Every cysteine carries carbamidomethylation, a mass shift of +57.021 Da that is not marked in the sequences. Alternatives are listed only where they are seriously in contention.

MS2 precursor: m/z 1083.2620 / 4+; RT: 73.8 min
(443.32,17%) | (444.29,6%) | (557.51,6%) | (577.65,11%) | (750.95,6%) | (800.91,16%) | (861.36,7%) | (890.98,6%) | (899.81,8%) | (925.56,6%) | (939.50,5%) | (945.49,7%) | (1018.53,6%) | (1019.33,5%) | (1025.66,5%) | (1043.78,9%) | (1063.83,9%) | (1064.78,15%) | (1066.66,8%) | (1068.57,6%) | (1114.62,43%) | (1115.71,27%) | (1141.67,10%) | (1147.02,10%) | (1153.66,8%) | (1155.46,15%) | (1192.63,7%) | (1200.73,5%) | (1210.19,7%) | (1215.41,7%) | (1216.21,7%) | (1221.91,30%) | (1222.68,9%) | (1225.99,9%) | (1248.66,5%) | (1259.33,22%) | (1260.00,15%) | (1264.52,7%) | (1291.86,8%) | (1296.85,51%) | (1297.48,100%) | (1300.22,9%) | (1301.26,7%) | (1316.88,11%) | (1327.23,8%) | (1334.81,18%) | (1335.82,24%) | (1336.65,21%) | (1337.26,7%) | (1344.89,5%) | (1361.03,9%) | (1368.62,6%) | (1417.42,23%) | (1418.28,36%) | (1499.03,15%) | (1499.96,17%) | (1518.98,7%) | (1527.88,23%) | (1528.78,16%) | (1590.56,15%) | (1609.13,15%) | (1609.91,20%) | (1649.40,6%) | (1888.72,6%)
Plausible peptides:
1. AAR(me)GGGAAEAAQQPSYVYSCDPYTLAYYGYPYNALIGPNR, probability 90%
PTMs: methylation on R3
Elemental formula: C195H281N51O60S
Error: -0.8 ppm
From protein: RNA-binding protein 47 (RBM47, A0AV96)
Position in protein: 330-369
Protein's organism: Homo sapiens
Matched peaks:
443.32: y4+
444.29: y4+ isotope
577.65: b13++
750.95: b16++
925.56: b19++
1025.66: b12+
1114.62: y10+
1115.71: y10+ isotope
1153.66: b13+
1300.22: b25++
1316.88: y12-H2O+
1334.81: y12+
1335.82: b26++
1417.42: b27++
1499.03: b28++
1609.13: b30++
1888.72: y33++

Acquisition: Derived from Homo sapiens. The study maps monomethyl-arginine and asymmetric dimethyl-arginine sites at proteome level in colorectal cancer tissue. Tissue extracts from 10 patients with stage II and III disease were pooled, digested, and methylarginine peptides were enriched with either an MMA or an ADMA motif antibody kit. Each enrichment was analysed by replicate injections. Recorded for this sample: material: colon tumour tissue, pooled from 10 patients; clinical group: colorectal cancer stage II and III. Protein digestion was performed with trypsin. Instrument: LTQ Orbitrap Velos, CID. Fragment tolerance: 0.5 m/z.